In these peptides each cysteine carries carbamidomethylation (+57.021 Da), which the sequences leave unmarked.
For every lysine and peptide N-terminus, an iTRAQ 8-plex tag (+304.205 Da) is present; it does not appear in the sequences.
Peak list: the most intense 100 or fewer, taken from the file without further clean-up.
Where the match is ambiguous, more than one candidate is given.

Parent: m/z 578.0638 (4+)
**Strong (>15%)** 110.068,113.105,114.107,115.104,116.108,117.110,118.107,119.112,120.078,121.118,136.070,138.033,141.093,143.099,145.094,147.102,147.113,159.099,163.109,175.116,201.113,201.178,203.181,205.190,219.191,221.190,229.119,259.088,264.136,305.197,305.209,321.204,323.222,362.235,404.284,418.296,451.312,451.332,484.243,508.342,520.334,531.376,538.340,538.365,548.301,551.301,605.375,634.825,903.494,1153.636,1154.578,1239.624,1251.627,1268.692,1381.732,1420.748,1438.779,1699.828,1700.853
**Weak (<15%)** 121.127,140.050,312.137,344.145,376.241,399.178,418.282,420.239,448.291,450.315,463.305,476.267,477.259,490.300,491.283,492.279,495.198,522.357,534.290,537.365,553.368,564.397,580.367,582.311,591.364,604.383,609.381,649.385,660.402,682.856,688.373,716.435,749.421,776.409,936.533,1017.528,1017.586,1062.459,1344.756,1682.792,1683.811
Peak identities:
reporter ion	113.105
reporter ion	114.107
reporter ion	115.104
reporter ion	116.108
reporter ion	117.110
reporter ion	118.107
reporter ion	119.112
reporter ion	121.118
y3²⁺	305.197
tag ion	305.209
b1	418.296
y1	451.312
y2-H2O	520.334
b2	531.376
y2	538.340
y3-H2O	591.364
y3	609.381
b8²⁺	634.825
b9-NH3²⁺	682.856
b5	903.494
b6	1017.528
b8-NH3	1251.627
b9	1381.732
b10-H2O	1420.748
b10	1438.779
b12-NH3	1683.811
b12	1700.853
Proposed sequence: LLEQDNHNLGFDASK, probability 0.99
Mods: only the fixed ones
Formula: C87[13C]14H161N27[15N]2O32
Monoisotopic mass: 2308.2273 Da
Matched intensity: 36%
Species: Arachis hypogaea
Residues the ladder does not order: E3-D5, H7-N8, F11-D12

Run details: Sample organism: Arachis hypogaea. Peptides were generated by digestion with trypsin. The measurements were made on TripleTOF 5600.